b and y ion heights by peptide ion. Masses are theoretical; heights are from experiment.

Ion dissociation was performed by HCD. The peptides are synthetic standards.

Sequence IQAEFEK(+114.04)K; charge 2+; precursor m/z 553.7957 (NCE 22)
147.113 5 y1
242.150 50 b2
313.187 10 b3
389.251 4 y2
442.230 6 b4
497.254 19 y7 2+
518.293 3 y3
665.362 12 y4
718.341 3 b6
794.404 16 y5
865.441 100 y6
993.500 5 y7

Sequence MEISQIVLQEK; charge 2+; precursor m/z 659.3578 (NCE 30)
147.113 3 y1
261.090 100 b2
276.155 7 y2
374.174 15 b3
404.214 12 y3
429.258 2 y7 2+
461.206 4 b4
472.774 2 y8 2+
517.298 25 y4
529.316 2 y9 2+
589.265 4 b5
616.366 26 y5
702.349 5 b6
729.451 22 y6
857.509 13 y7
944.541 54 y8
1057.625 32 y9
1186.668 6 y10

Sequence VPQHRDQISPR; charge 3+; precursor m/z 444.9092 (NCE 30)
175.119 3 y1
197.128 3 b2
272.172 3 y2
359.204 6 y3
436.241 10 y7 2+
472.288 3 y4
504.770 73 y8 2+
568.800 73 y9 2+
600.346 10 y5
617.326 100 y10 2+
715.373 3 y6

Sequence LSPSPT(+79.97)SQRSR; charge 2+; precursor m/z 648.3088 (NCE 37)
175.119 58 y1
201.123 45 b2
262.151 41 y2
317.175 42 y5 2+
385.208 30 b4
456.208 27 y7 2+
548.251 100 y9 2+
591.767 50 y10 2+
633.343 54 y5
1095.494 35 y9

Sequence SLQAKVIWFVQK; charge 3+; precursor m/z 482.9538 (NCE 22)
147.113 2 y1
201.123 24 b2
261.158 2 y4 2+
275.171 2 y2
329.182 3 b3
354.197 6 y5 2+
370.737 2 b7 2+
374.240 6 y3
400.219 2 b4
410.739 2 y6 2+
463.777 2 b8 2+
521.308 16 y4
524.321 3 y8 2+
528.314 3 b5
559.840 21 y9 2+
623.869 100 y10 2+
627.382 16 b6
680.411 3 y11 2+
707.388 21 y5
740.466 9 b7
820.472 5 y6
919.540 3 y7
926.546 2 b8

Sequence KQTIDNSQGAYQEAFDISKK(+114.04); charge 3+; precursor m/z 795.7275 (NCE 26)
261.156 22 y1
389.251 22 y2
471.293 10 b4
476.283 47 y3
486.741 20 b9 2+
522.259 13 b10 2+
526.275 5 y8 2+
586.320 13 b5
589.367 35 y4
590.304 8 y9 2+
603.791 10 b11 2+
667.820 13 b12 2+
671.836 10 y10 2+
700.362 8 b6
704.394 64 y5
732.342 39 b13 2+
767.860 15 b14 2+
787.394 10 b7
851.462 100 y6
898.908 13 b16 2+
915.453 21 b8
922.499 82 y7
955.450 5 b17 2+
972.474 14 b9
1043.512 74 b10
1051.542 57 y8
1065.011 5 y18 2+
1129.040 4 y19 2+
1179.600 24 y9
1206.575 43 b11
1334.634 11 b12
1342.664 13 y10

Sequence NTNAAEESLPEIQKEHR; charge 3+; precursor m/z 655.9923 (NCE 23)
175.119 2 y1
216.098 39 b2
312.178 3 y2
330.141 6 b3
401.178 16 b4
405.733 1 y6 2+
472.215 6 b5
518.780 11 y8 2+
575.322 4 y9 2+
601.258 2 b6
618.838 14 y10 2+
683.360 23 y11 2+
747.881 45 y12 2+
783.400 83 y13 2+
818.918 52 y14 2+
875.940 100 y15 2+
926.463 3 y16 2+
1036.553 8 y8

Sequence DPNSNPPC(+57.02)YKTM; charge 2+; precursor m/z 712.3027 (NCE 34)
150.058 6 y1
213.087 16 b2
251.106 13 y2
327.130 13 b3
379.201 12 y3
414.162 16 b4
448.704 9 y7 2+
528.205 14 b5
542.264 5 y4
549.241 9 y9 2+
625.258 2 b6
654.789 1 y11 2+
702.295 4 y5
799.348 18 y6
896.400 100 y7
1010.443 5 y8
1045.404 3 b9
1097.475 4 y9
1211.518 2 y10

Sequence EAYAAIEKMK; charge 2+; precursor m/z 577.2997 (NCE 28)
147.113 42 y1
201.087 46 b2
278.153 15 y2
360.210 4 y6 2+
364.150 27 b3
395.728 15 y7 2+
406.248 15 y3
435.187 12 b4
477.260 81 y8 2+
506.225 12 b5
512.778 27 y9 2+
535.291 38 y4
619.309 4 b6
648.375 58 y5
719.412 100 y6
790.449 88 y7
876.446 8 b8
953.512 62 y8
1007.487 8 b9